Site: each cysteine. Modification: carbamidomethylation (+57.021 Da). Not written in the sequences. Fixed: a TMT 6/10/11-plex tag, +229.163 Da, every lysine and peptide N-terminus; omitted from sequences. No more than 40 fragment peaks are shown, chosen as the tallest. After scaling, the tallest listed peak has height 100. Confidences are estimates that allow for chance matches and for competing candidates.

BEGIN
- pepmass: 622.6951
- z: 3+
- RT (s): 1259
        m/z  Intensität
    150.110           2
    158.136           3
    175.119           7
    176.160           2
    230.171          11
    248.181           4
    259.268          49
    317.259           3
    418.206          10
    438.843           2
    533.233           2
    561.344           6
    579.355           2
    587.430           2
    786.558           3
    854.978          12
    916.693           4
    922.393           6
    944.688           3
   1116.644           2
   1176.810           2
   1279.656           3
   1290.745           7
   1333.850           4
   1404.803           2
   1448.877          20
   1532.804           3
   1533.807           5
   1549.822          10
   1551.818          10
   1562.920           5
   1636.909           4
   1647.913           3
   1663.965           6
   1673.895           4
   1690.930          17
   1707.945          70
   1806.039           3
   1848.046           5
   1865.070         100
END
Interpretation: KKPYEDNER
Conf.: 0.99
Mods: only the fixed ones; Calculated monoisotopic mass: 1865.0615 Da; Precursor mass error: +1.0 ppm; From protein: Ribonuclease 3 (rnc, P51833); Protein positions: 52-60; Species: Bacillus subtilis
Assignments:
175.119,y1
418.206,y3
533.233,y4
922.393,y7
1279.656,y8
587.430,b1
944.688,b2
1333.850,b5
1448.877,b6
1562.920,b7
916.693,a2
230.171,intact tag

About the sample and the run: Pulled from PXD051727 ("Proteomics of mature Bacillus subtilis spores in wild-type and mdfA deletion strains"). Source organism: Bacillus subtilis PY79. Experimental condition: strain: PY79; material: mature spores; extract: high pH reversed-phase peptide fraction; fraction: 4. Cleaved with trypsin. Instrument for these spectra: Orbitrap Fusion.